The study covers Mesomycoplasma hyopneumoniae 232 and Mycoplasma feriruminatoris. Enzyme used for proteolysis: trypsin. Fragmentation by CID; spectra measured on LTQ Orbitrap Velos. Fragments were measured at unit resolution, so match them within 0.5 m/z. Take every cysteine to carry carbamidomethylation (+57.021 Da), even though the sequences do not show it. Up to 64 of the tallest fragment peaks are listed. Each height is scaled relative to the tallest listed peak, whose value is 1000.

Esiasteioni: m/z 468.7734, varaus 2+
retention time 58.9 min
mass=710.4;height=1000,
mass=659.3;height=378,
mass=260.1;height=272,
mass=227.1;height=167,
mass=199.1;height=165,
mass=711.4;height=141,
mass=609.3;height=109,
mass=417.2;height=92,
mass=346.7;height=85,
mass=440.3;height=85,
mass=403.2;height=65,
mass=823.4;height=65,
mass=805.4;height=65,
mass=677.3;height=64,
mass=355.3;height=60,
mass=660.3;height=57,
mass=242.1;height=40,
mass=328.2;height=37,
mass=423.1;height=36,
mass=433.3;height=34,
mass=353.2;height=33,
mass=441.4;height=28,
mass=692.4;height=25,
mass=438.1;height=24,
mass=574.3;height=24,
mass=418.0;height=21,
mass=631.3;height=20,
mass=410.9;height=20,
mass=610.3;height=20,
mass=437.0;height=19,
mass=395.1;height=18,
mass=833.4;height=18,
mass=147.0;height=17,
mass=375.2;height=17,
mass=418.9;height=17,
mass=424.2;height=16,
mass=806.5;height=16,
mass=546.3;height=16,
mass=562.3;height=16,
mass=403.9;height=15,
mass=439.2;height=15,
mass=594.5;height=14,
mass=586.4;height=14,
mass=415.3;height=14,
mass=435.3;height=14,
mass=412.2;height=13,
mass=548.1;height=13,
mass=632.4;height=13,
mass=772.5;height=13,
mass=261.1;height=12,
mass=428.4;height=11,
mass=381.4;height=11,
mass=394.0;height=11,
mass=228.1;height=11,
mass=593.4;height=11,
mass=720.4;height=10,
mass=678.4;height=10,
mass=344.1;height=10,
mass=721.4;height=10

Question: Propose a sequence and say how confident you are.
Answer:
1. ILTYADIK - 0.99

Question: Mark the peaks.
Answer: 199.1 a(2) | 227.1 b(2) | 242.1 y(2)-H2O | 260.1 y(2) | 328.2 b(3) | 346.7 y(6)-H2O++ | 403.2 y(7)-H2O++ | 609.3 y(5) | 610.3 y(5) isotope | 659.3 b(6)-H2O | 677.3 b(6) | 678.4 b(6) isotope | 692.4 y(6)-H2O | 710.4 y(6) | 711.4 y(6) isotope | 805.4 y(7)-H2O | 806.5 y(7)-H2O isotope | 823.4 y(7)